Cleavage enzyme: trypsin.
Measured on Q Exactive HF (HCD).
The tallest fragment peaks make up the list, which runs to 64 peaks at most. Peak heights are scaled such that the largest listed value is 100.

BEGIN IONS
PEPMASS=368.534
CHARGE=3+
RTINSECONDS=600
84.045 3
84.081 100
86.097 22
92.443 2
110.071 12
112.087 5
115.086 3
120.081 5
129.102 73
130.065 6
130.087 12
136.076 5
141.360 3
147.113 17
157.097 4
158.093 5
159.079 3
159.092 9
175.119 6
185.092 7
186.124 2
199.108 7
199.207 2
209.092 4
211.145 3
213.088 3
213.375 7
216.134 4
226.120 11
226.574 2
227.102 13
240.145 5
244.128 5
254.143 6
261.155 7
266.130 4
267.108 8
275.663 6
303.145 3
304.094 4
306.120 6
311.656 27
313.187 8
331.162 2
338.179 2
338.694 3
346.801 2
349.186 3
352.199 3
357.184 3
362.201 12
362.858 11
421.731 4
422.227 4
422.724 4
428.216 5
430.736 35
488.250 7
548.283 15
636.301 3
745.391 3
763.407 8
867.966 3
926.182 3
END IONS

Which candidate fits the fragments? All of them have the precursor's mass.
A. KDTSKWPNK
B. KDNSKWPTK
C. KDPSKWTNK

C, sequence KDPSKWTNK.

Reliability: 99%
Interpreted peaks: 84.081 imm K-NH3; 129.102 y1-H2O; 130.087 y1-NH3; 147.113 y1; 159.092 imm W; 216.134 a2; 226.120 b2-H2O; 227.102 b2-NH3; 244.128 b2; 261.155 y2; 266.130 y4-NH3 2+; 313.187 a3; 338.694 y5 2+; 362.201 y3; 362.858 precursor-NH3 3+; 421.731 y7-H2O 2+; 422.227 b7 2+; 428.216 b4; 430.736 y7 2+; 488.250 y8 2+; 548.283 y4; 745.391 y6-H2O; 763.407 y6